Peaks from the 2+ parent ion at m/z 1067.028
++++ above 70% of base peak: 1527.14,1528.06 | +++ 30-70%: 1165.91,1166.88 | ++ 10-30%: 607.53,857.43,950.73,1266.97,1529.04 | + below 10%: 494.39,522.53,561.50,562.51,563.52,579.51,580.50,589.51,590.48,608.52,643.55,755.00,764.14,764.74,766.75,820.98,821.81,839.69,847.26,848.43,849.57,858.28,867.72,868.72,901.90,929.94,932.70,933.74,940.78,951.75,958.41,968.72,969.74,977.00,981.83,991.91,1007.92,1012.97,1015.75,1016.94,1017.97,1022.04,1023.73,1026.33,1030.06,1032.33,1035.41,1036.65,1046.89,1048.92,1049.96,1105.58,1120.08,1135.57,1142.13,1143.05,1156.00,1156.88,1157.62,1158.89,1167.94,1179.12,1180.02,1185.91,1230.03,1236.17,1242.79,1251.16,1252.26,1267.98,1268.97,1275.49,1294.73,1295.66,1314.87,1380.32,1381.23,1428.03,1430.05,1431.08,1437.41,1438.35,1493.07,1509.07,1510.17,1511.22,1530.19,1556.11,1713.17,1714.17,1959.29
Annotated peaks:
* 522.53 = y4
* 579.51 = a5
* 589.51 = b5-18
* 590.48 = b5-18 isotope
* 607.53 = b5
* 608.52 = b5 isotope
* 764.14 = y13(2+)
* 766.75 = y6
* 839.69 = a7
* 867.72 = b7
* 940.78 = a8
* 950.73 = b8-18
* 951.75 = b8-18 isotope
* 968.72 = b8
* 969.74 = b8 isotope
* 981.83 = y8
* 1165.91 = y10
* 1166.88 = y10 isotope
* 1266.97 = y11
* 1267.98 = y11 isotope
* 1430.05 = y12
* 1431.08 = y12 isotope
* 1509.07 = y13-18
* 1527.14 = y13
* 1528.06 = y13 isotope
* 1713.17 = y14
* 1714.17 = y14 isotope
* 1959.29 = b17
Assignment: LGSYWPYTPSSQMLYALR
Conf.: 99%
Molecular formula: C100H145N23O27S | Calculated monoisotopic mass: 2132.0401 Da | Backbone bonds with an ion: 9 of 17 | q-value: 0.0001 | Organism: Selaginella moellendorffii | Precursor neutral mass: 2132.041 Da | Order not shown by the fragments: L1-Y4, P9-S10, S11-Q12, M13-L14, Y15-L17

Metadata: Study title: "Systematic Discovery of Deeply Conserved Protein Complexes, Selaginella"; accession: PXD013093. Organism: Selaginella moellendorffii. Conditions of this sample: run type: fraction series; material: green tissue; extract: native protein extract, size exclusion chromatography; fraction: SEC fraction 26. Protease for the digest: trypsin. For these measurements the instrument was Orbitrap Fusion Lumos. The fragment scans are low resolution (about ±0.5 m/z).